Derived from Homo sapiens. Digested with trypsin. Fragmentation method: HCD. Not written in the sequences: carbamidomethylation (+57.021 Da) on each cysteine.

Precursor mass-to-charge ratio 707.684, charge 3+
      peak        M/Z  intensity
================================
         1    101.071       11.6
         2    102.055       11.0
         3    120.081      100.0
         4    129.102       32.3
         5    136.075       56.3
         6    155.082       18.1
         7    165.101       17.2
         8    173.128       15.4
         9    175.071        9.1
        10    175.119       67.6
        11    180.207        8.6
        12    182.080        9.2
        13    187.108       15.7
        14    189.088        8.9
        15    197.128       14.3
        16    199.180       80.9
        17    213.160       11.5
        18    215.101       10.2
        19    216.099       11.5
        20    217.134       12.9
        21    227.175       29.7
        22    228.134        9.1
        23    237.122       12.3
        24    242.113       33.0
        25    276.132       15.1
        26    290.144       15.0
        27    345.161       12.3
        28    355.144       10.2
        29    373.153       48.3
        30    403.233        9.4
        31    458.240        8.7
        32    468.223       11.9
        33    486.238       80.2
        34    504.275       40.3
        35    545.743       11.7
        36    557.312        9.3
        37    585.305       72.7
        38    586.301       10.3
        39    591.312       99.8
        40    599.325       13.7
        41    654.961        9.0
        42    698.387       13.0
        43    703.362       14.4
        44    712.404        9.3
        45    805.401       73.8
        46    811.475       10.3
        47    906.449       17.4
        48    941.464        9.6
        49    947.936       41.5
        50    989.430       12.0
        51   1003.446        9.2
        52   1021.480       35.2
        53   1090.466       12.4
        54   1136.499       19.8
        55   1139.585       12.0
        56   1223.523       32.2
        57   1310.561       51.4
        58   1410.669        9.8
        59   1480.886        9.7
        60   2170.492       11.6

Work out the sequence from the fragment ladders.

The precursor is at m/z 707.684, its charge is 3+, and its neutral mass is 2120.030 Da.

y ions: C-terminus first, starting mass water plus a proton (19.018):
y1 175.119: +156.101 = R
y2 290.144: +115.025 = D
y3 403.233: +113.089 = L/I
y4 504.275: +101.042 = T
y5 591.312: +87.037 = S
y7 805.401: +214.089 = maybe D + V; order not shown
y8 906.449: +101.048 = T
y9 1021.480: +115.031 = D
y10 1136.499: +115.019 = D
y11 1223.523: +87.024 = S
y12 1310.561: +87.038 = S
Subtracting the last y ion from MH+: 810.48 = a gap of unknown composition

From the N-terminus, the b series, with one proton (1.007) as its origin:
b2 227.175: +226.168 = a gap consistent with L/I + L/I
b 599.325: +372.150 = a gap consistent with W + W
b 712.404: +113.079 = L/I
b 811.475: +99.071 = V

That gives {226.168}{372.150}LVSSDDT{214.089}STLDR; these steps do not settle the rest. Any L could be I.

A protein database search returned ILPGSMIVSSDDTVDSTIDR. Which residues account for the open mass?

226.168 Da is IL, whose residues add up to 226.168.
372.150 Da is PGSM, whose residues add up to 372.147.
214.089 Da is VD, whose residues add up to 214.095.
Peptide mass: 2120.031 Da (calculated).

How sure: 0.99
Labelled peaks:
m/z 155.082: int. PG
m/z 175.071: int. SS
m/z 175.119: y_1
m/z 187.108: int. VS
m/z 189.088: int. ST
m/z 199.180: a_2
m/z 213.160: int. IV
m/z 215.101: int. VD
m/z 227.175: b_2
m/z 242.113: int. PGS
m/z 290.144: y_2
m/z 345.161: y_6-NH3++
m/z 373.153: int. PGSM
m/z 403.233: y_3
m/z 486.238: int. PGSMI
m/z 504.275: y_4
m/z 585.305: int. PGSMIV
m/z 591.312: y_5
m/z 599.325: b_6
m/z 712.404: b_7
m/z 805.401: y_7
m/z 811.475: b_8
m/z 906.449: y_8
m/z 947.936: y_18++
m/z 1021.480: y_9
m/z 1136.499: y_10
m/z 1223.523: y_11
m/z 1310.561: y_12